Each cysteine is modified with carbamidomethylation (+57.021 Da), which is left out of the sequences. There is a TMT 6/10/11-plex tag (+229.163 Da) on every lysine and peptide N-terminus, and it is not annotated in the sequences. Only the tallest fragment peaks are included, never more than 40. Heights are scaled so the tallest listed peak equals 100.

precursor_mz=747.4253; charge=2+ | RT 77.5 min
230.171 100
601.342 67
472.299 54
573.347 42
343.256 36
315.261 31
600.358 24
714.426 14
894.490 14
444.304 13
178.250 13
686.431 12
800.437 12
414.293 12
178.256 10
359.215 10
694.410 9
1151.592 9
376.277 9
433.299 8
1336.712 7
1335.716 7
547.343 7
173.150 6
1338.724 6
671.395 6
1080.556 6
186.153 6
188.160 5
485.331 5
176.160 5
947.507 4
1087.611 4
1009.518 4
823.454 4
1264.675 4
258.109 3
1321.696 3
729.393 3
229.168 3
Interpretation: IAADAEFNGK
Probability correct: 0.99
Alternative assignments: -
Modified residues: only the fixed ones; Chemical formula: C61[13C]8H110N14[15N]2O20; Theoretical neutral mass: 1492.8291 Da; Bond coverage: 9 of 9; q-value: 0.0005; Protein match: Polymer-forming cytoskeletal protein (Dhaf_4436, B8FVN9); Protein's organism: Desulfitobacterium hafniense; Termini: one end was not made by the enzyme; Residues whose order the peaks leave open: none
Peaks accounted for: [(376.277, "y1"), (433.299, "y2"), (547.343, "y3"), (694.410, "y4"), (823.454, "y5"), (894.490, "y6"), (1009.518, "y7"), (1080.556, "y8"), (1151.592, "y9"), (343.256, "b1"), (414.293, "b2"), (485.331, "b3"), (600.358, "b4"), (671.395, "b5"), (800.437, "b6"), (947.507, "b7"), (315.261, "a1"), (258.109, "internal AAD"), (230.171, "intact tag")]

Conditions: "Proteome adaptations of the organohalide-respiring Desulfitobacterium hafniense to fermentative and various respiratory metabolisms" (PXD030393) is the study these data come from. The sample derives from Desulfitobacterium hafniense DCB-2. Experimental condition: strain: DCB-2; material: cells; extract: OFF-Gel peptide fraction; fraction: 02. Enzymatic digestion was performed using trypsin. The measurements used Orbitrap Fusion Lumos as the mass spectrometer and HCD for fragmentation.